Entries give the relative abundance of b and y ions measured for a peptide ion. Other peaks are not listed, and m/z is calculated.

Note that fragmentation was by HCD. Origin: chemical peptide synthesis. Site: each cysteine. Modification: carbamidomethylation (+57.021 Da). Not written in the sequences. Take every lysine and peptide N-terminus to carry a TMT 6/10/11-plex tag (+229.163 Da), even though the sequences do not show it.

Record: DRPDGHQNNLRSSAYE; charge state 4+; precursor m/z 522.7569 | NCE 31
148.060, 25 "y1"; 311.124, 8 "y2"; 357.193, 7 "b4²⁺"
383.858, 2 "b8³⁺"; 421.872, 2 "b9³⁺"; 454.233, 5 "b6²⁺"
511.601, 1 "b11³⁺"; 569.622, 9 "b13³⁺"; 575.284, 1 "b8²⁺"
593.301, 100 "b14³⁺"; 632.305, 2 "b9²⁺"; 647.656, 71 "b15³⁺"
712.326, 1 "y6"; 889.448, 3 "b14²⁺"

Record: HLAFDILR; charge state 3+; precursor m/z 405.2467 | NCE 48
175.119, 40 "y1"; 184.118, 11 "b1²⁺"; 288.203, 9 "y2"
367.229, 100 "b1"; 401.287, 15 "y3"; 480.313, 8 "b2"
516.314, 6 "y4"; 551.350, 1 "b3"; 663.382, 1 "y5"

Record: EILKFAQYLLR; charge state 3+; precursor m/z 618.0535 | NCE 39
175.119, 81 "y1"; 288.203, 5 "y2"; 359.213, 30 "b1"
401.287, 3 "y3"; 471.823, 32 "b4²⁺"; 472.297, 16 "b2"
545.357, 20 "b5²⁺"; 564.350, 7 "y4"; 580.876, 36 "b6²⁺"
585.381, 9 "b3"; 634.390, 11 "y8²⁺"; 644.905, 100 "b7²⁺"
690.932, 18 "y9²⁺"; 692.409, 6 "y5"; 726.437, 69 "b8²⁺"
747.474, 24 "y10²⁺"; 763.446, 10 "y6"; 782.979, 34 "b9²⁺"
839.521, 15 "b10²⁺"; 910.515, 11 "y7"

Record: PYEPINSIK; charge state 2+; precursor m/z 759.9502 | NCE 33
376.276, 49 "y1"; 490.286, 9 "b2"; 576.392, 20 "y3"
619.329, 81 "b3"; 690.435, 24 "y4"; 716.382, 6 "b4"
829.466, 7 "b5"; 900.572, 100 "y6"; 943.509, 8 "b6"
1029.614, 9 "y7"; 1030.541, 16 "b7"; 1143.625, 6 "b8"
1192.677, 7 "y8"

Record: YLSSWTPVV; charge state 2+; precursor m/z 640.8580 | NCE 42
118.086, 5 "y1"; 217.155, 21 "y2"; 314.207, 40 "y3"
393.234, 62 "b1"; 506.318, 90 "b2"; 593.350, 71 "b3"
680.382, 100 "b4"; 866.461, 35 "b5"; 967.509, 22 "b6"

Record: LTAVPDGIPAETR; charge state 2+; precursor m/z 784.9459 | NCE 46
175.119, 71 "y1"; 276.167, 46 "y2"; 343.254, 72 "b1"
405.209, 4 "y3"; 444.302, 98 "b2"; 476.246, 4 "y4"
515.339, 100 "b3"; 573.299, 38 "y5"; 614.407, 46 "b4"
686.383, 3 "y6"; 743.405, 71 "y7"; 826.487, 8 "b6"
858.432, 3 "y8"; 883.509, 10 "b7"; 955.484, 10 "y9"
996.593, 2 "b8"; 1054.553, 2 "y10"; 1125.590, 2 "y11"
1226.638, 2 "y12"

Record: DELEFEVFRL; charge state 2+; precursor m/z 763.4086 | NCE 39
132.102, 2 "y1"; 288.203, 10 "y2"; 345.197, 67 "b1"
435.271, 8 "y3"; 474.240, 66 "b2"; 534.340, 29 "y4"
587.324, 34 "b3"; 663.382, 4 "y5"; 697.861, 11 "b9²⁺"
716.366, 100 "b4"; 810.451, 21 "y6"; 863.435, 47 "b5"
939.493, 17 "y7"; 992.477, 75 "b6"; 1052.578, 11 "y8"
1091.546, 20 "b7"; 1181.620, 19 "y9"; 1238.614, 5 "b8"

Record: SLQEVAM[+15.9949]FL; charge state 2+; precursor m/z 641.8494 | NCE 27
132.102, 2 "y1"; 279.170, 81 "y2"; 426.206, 30 "y3"
430.286, 5 "b2"; 497.243, 9 "y4"; 558.345, 11 "b3"
596.311, 2 "y5"; 687.387, 45 "b4"; 786.456, 73 "b5"
857.493, 92 "b6"; 1004.528, 100 "b7"; 1151.597, 5 "b8"

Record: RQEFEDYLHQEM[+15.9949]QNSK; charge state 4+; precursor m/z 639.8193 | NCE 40
193.639, 1 "b1²⁺"; 257.669, 1 "b2²⁺"; 322.190, 7 "b3²⁺"
376.276, 29 "y1"; 386.271, 6 "b1"; 395.724, 1 "b4²⁺"
460.245, 5 "b5²⁺"; 463.308, 23 "y2"; 483.244, 3 "b9³⁺"
517.759, 100 "b6²⁺"; 525.930, 4 "b10³⁺"; 577.351, 15 "y3"
599.291, 37 "b7²⁺"; 643.372, 3 "b3"; 655.833, 26 "b8²⁺"
680.348, 2 "y9²⁺"; 705.409, 8 "y4"; 724.362, 5 "b9²⁺"
790.441, 2 "b4"; 852.445, 2 "y5"; 919.484, 3 "b5"
1034.510, 27 "b6"; 1197.574, 14 "b7"; 1310.658, 9 "b8"